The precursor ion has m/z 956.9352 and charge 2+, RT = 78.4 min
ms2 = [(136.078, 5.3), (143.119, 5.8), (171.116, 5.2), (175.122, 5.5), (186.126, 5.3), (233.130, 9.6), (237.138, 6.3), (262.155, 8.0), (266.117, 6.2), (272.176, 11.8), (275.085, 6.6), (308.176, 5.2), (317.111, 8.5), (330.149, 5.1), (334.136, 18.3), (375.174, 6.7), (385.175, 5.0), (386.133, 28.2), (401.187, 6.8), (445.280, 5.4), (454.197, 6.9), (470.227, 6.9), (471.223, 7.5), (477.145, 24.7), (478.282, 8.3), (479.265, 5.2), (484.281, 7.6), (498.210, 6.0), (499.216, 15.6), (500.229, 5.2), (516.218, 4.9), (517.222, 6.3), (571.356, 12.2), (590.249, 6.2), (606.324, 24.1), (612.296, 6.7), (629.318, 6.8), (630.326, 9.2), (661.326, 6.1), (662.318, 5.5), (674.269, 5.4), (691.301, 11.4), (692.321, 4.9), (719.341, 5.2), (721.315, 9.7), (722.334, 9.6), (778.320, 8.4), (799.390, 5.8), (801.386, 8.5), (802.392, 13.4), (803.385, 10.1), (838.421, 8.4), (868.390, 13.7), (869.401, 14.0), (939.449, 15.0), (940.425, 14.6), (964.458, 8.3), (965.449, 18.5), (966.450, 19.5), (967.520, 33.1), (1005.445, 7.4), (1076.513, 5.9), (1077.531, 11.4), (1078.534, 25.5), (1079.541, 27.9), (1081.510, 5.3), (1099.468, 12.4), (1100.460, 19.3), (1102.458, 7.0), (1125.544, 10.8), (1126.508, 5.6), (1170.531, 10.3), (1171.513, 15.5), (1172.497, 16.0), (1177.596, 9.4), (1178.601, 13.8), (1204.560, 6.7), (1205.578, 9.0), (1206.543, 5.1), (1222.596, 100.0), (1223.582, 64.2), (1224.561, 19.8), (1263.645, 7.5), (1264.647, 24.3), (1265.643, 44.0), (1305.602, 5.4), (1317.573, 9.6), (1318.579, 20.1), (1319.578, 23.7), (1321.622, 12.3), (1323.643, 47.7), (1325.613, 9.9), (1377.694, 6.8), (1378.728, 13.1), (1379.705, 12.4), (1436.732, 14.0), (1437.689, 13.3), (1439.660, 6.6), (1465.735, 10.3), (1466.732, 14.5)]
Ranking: {"DSNC(+57.02)ITPGTEFMDNLAK": "85%", "another sequence or form": "15%"}
Mods: carbamidomethylation on C4; Chemical formula: C79H125N21O30S2; Theoretical neutral mass: 1911.8343 Da; Mass error: +11.3 ppm; Share of listed intensity explained: 19%; Protein: 5'-3' exoribonuclease 2 (XRN2, Q9H0D6); Protein positions: 156-172; Observed mass: 1911.856 Da; Cleavage: one end was not made by the enzyme; Order not fixed by the main ion series: D1-N3, G8-E10, F11-D13, N14-K17
Peak identities: 317.111: b3, 445.280: y4, 477.145: b4, 662.318: y12^2+, 838.421: y7, 1125.544: y10, 1204.560: y11-H2O, 1205.578: y11-NH3, 1222.596: y11, 1305.602: y12-H2O, 1323.643: y12, 1436.732: y13

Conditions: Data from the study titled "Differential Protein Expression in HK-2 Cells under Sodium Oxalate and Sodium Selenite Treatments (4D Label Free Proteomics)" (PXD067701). organism=Homo sapiens. The sample: strain: HK-2; material: cells; treatment: sodium oxalate. Enzymatic digestion was performed using trypsin. Note that the data were acquired on Q Exactive with HCD fragmentation.